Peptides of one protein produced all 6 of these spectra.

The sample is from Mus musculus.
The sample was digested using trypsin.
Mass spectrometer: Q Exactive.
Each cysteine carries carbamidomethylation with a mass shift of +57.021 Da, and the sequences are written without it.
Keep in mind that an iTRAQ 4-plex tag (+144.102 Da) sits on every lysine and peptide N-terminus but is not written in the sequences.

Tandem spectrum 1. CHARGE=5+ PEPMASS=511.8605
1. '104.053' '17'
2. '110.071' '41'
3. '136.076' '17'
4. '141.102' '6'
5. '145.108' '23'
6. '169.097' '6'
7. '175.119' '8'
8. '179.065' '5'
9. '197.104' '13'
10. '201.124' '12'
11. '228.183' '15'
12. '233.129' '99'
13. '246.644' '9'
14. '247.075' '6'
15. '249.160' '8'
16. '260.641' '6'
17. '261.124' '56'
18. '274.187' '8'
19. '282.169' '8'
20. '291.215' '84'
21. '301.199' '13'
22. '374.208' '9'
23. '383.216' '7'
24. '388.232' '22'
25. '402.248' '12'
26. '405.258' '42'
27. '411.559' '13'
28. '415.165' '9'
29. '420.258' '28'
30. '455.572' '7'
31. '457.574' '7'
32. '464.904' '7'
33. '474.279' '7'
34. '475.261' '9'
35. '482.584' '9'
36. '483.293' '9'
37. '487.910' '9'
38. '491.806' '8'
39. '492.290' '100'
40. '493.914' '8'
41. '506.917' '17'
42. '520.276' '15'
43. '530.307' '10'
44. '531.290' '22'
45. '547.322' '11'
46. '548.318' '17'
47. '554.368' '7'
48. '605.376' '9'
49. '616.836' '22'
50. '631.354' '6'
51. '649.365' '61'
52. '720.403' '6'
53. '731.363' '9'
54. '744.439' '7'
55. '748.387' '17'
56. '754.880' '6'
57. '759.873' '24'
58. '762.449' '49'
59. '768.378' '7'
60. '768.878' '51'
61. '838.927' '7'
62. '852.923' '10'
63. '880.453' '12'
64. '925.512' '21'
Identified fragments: y1 +K 291.215 | y2 +N 405.258 | y3 +S 492.290 | y4 +I 605.376 | y5 +D 720.403 | b1 +H 282.169 | b2 +T 383.216 | b3 +H 520.276 | b3(2+) 260.641 | b5 +ID 748.387 | b8(2+) +KPD 616.836 | b8(3+) 411.559 | b9(3+) +C 464.904 | b10(3+) +S 493.914 | b11(2+) +G 768.878 | b13(2+) +PA 852.923 | y1-NH3 274.187 | y2-NH3 388.232 | y3-H2O 474.279 | y3-NH3 475.261 | b10-H2O(2+) 731.363 | b11-H2O(2+) 759.873 | int(PA-CO) 141.102 | int(PA) 169.097 | int(IS) 201.124 | int(MD) 247.075 | int(PAMD) 415.165 | Imm-M 104.053 | Imm-H 110.071 | whole tag 145.108
Peptide matches:
- HTHIDKPDCSGPAMDISNK | high

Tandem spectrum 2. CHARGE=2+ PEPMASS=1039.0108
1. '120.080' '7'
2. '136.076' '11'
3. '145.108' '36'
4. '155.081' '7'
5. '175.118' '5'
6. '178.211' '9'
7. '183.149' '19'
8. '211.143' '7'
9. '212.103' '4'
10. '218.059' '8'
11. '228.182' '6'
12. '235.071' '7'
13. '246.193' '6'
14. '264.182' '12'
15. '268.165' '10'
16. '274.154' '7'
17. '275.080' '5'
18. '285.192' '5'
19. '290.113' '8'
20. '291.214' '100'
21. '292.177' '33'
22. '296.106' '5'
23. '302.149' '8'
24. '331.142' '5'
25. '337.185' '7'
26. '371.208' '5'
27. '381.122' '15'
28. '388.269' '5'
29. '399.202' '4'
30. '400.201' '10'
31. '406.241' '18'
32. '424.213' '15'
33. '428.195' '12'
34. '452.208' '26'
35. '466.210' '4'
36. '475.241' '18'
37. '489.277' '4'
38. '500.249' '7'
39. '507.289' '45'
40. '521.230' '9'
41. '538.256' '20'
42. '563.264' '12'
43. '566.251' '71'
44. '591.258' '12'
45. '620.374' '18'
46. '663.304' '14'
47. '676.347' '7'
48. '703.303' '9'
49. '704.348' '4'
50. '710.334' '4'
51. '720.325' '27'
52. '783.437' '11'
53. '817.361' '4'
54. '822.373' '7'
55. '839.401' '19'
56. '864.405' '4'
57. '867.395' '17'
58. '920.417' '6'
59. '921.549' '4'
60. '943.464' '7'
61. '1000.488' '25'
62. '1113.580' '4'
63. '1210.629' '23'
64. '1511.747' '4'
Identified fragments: y1 +K 291.214 | y2 +D 406.241 | y3 +T 507.289 | y4 +I 620.374 | y5 +Y 783.437 | y6 +C 943.464 | y7 +G 1000.488 | y8 +I 1113.580 | y9 +P 1210.629 | b1 +F 292.177 | b2 +C 452.208 | b3 +N 566.251 | b4 +P 663.304 | b5 +G 720.325 | b6 +F 867.395 | y3-H2O 489.277 | b5-NH3 703.303 | a1 264.182 | a2 424.213 | a3 538.256 | a6 839.401 | int(PG) 155.081 | int(PI-CO) 183.149 | int(PI) 211.143 | int(NP) 212.103 | int(GC) 218.059 | int(PIG) 268.165 | int(CN) 275.080 | int(PGF) 302.149 | int(IGC) 331.142 | int(GCY) 381.122 | int(PGFP) 399.202 | int(PIGC) 428.195 | int(PIGCY) 591.258 | int(PIGCYI) 704.348 | Imm-F 120.080 | Imm-Y 136.076 | whole tag 145.108
Peptide matches:
- FCNPGFPIGCYITDK | high

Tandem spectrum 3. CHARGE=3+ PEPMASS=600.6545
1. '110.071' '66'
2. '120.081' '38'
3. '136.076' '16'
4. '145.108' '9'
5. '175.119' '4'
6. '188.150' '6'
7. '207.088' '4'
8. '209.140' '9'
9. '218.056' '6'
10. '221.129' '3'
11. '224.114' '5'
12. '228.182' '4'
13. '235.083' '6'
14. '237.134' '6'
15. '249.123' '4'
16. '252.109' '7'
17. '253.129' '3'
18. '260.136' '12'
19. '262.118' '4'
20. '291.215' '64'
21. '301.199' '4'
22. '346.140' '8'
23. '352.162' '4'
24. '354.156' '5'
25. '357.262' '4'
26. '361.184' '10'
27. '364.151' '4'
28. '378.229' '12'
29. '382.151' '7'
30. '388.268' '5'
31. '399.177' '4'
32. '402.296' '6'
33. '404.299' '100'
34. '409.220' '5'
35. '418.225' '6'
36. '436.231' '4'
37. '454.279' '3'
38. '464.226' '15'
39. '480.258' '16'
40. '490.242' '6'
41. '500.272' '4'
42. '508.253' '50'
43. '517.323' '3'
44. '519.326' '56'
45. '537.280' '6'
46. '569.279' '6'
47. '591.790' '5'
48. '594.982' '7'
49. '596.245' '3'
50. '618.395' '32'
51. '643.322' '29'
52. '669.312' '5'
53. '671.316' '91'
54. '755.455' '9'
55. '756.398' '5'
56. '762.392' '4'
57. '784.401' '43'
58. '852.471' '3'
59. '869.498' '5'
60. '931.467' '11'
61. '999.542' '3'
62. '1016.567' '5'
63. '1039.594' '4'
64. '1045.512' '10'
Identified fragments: y1 +K 291.215 | y2 +I 404.299 | y3 +D 519.326 | y4 +V 618.395 | y5 +H 755.455 | y5(2+) 378.229 | y6 +N 869.498 | y7 +F 1016.567 | b1 +D 260.136 | b2 +T 361.184 | b3 +F 508.253 | b4 +Y 671.316 | b5 +I 784.401 | b6 +F 931.467 | b7 +N 1045.512 | b8(2+) +H 591.790 | y6-NH3 852.471 | y7-NH3 999.542 | y7-NH3(2+) 500.272 | b3-H2O 490.242 | a3 480.258 | a4 643.322 | prec-NH3(3+) 594.982 | int(HV-CO) 209.140 | int(TF-CO) 221.129 | int(NH-CO) 224.114 | int(HV) 237.134 | int(TF) 249.123 | int(NH) 252.109 | int(FN) 262.118 | int(HVD) 352.162 | int(FNH) 399.177 | Imm-H 110.071 | Imm-F 120.081 | Imm-Y 136.076 | whole tag 145.108
Peptide matches:
- DTFYIFNHVDIK | high

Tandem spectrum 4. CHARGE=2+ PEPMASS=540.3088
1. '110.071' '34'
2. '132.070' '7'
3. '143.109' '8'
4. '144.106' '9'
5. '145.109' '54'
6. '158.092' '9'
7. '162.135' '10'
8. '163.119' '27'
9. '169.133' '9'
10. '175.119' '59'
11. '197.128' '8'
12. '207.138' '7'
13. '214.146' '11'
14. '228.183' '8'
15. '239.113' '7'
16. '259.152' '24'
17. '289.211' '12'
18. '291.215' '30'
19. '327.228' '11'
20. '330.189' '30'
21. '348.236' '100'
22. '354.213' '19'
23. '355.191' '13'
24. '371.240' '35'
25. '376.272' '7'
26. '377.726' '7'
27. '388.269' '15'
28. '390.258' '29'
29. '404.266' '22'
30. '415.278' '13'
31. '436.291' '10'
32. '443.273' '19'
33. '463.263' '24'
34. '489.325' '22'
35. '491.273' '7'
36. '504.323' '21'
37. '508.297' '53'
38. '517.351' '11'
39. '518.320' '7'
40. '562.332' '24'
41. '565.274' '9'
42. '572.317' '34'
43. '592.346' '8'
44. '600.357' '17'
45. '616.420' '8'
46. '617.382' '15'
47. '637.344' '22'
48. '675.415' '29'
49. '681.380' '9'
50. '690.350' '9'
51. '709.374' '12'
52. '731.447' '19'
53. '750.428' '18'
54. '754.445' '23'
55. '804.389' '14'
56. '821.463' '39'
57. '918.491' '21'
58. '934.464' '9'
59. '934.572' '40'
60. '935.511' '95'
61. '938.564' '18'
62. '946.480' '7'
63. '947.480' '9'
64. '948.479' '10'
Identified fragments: y1 +R 175.119 | y3 +PV 371.240 | y4 +H 508.297 | y5 +E 637.344 | y6 +I 750.428 | y7 +A 821.463 | b1 +N 259.152 | b2 +A 330.189 | b3 +I 443.273 | b4 +E 572.317 | b5 +H 709.374 | b5(2+) 355.191 | y1-NH3 158.092 | y3-NH3 354.213 | y4-NH3 491.273 | a3 415.278 | a5 681.380 | Imm-H 110.071 | whole tag 145.109
Peptide matches:
- NAIEHPVR | high

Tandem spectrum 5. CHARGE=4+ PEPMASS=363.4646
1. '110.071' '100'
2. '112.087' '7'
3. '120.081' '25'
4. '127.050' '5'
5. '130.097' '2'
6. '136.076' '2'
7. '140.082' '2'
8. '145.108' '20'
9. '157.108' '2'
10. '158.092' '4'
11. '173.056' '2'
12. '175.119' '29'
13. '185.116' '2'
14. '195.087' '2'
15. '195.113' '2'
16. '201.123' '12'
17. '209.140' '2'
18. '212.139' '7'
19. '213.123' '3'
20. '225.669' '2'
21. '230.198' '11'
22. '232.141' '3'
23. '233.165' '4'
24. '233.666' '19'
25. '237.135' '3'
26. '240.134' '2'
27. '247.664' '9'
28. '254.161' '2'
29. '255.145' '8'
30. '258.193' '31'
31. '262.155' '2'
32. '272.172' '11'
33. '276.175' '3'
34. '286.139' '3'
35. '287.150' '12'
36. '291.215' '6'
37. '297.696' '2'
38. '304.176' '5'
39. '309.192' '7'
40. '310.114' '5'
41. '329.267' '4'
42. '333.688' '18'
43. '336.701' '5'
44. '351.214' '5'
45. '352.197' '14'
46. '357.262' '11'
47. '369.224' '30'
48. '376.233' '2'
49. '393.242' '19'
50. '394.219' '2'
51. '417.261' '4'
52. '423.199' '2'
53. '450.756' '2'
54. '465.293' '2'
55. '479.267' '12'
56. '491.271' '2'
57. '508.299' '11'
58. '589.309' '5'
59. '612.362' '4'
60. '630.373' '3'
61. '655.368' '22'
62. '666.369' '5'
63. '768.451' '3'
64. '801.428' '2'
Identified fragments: y1 +R 175.119 | y2 +P 272.172 | y3 +P 369.224 | y3(2+) 185.116 | y5(2+) +FR 336.701 | y6(2+) +I 393.242 | y7(2+) +D 450.756 | y8(2+) +G 479.267 | b1 +L 258.193 | b2 +V 357.262 | b3(2+) +H 247.664 | b4(2+) +G 276.175 | b5 +D 666.369 | b5(2+) 333.688 | y1-H2O 157.108 | y1-NH3 158.092 | y2-H2O 254.161 | y2-NH3 255.145 | y3-H2O 351.214 | y3-NH3 352.197 | y4-NH3 508.299 | y5-NH3 655.368 | y6-NH3 768.451 | a1 230.198 | a2 329.267 | int(GD) 173.056 | int(HG) 195.087 | int(PP) 195.113 | int(VH-CO) 209.140 | int(VH) 237.135 | int(GDI) 286.139 | int(FR) 304.176 | int(HGD) 310.114 | int(IFR) 417.261 | int(HGDI) 423.199 | Imm-H 110.071 | Imm-R-NH3 112.087 | Imm-F 120.081 | whole tag 145.108
Peptide matches:
- LVHGDIFRPPR | high

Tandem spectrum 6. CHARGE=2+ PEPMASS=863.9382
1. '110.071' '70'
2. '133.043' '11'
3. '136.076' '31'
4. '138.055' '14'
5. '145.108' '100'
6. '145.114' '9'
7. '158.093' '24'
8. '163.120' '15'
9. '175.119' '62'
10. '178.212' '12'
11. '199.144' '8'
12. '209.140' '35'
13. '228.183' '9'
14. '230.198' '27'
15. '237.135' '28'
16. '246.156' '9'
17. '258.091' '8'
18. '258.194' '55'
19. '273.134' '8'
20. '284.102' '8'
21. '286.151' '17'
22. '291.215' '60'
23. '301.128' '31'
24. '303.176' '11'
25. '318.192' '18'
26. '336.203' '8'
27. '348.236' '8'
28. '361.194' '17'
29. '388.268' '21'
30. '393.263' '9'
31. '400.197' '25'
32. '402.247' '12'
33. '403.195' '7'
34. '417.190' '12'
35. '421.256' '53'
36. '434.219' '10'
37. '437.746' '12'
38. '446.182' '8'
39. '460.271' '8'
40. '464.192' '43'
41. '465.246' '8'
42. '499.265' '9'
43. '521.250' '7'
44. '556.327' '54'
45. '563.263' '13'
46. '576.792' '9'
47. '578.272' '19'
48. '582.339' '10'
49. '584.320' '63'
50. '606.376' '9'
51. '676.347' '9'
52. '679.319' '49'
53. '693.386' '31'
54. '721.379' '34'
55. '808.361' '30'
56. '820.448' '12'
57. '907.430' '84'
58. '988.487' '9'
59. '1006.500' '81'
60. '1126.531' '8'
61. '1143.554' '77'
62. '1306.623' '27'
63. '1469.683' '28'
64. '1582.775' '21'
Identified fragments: y1 +R 175.119 | y2 +A 246.156 | y3 +G 303.176 | y4 +M 434.219 | y5 +S 521.250 | y6 +G 578.272 | y7 +T 679.319 | y8 +E 808.361 | y9 +V 907.430 | y10 +V 1006.500 | y11 +H 1143.554 | y12 +Y 1306.623 | y13 +Y 1469.683 | b1 +I 258.194 | b2 +Y 421.256 | b3 +Y 584.320 | b4 +H 721.379 | b5 +V 820.448 | y1-NH3 158.093 | y3-NH3 286.151 | y4-NH3 417.190 | y10-H2O 988.487 | y11-NH3 1126.531 | a1 230.198 | a2 393.263 | a3 556.327 | a4 693.386 | int(VV) 199.144 | int(HV-CO) 209.140 | int(HV) 237.135 | int(YH-CO) 273.134 | int(YH) 301.128 | int(HVV) 336.203 | int(YHV) 400.197 | int(YYH) 464.192 | int(HVVE) 465.246 | int(YHVV) 499.265 | int(YYHV) 563.263 | Imm-H 110.071 | Imm-Y 136.076 | whole tag 145.108
Peptide matches:
- IYYHVVETGSMGAR | high

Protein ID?
Transmembrane 9 superfamily member 2 (Tm9sf2, P58021).

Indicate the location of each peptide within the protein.
FCNPGFPIGCYITDK (172-186), DTFYIFNHVDIK (203-214), IYYHVVETGSMGAR (215-228), HTHIDKPDCSGPAMDISNK (241-259), LVHGDIFRPPR (349-359), NAIEHPVR (495-502).

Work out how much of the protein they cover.
A total of 79 of 662 residues (12%).